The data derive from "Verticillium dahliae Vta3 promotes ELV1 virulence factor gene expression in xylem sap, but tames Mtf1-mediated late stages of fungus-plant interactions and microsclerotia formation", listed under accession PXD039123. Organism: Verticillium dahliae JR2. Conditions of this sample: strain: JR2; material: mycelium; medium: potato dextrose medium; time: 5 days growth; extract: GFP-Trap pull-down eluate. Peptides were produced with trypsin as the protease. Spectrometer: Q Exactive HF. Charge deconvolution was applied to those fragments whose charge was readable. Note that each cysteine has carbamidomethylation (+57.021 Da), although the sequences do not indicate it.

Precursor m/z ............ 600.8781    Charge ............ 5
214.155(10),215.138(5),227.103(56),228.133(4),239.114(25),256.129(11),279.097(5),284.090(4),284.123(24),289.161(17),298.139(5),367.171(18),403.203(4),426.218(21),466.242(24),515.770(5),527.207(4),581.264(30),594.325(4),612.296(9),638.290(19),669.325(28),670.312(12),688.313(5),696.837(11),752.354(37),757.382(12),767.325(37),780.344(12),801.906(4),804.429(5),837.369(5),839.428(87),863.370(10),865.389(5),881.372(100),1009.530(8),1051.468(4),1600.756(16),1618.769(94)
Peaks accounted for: none
Rank 1: no reliable match
Observed mass: 2999.354 Da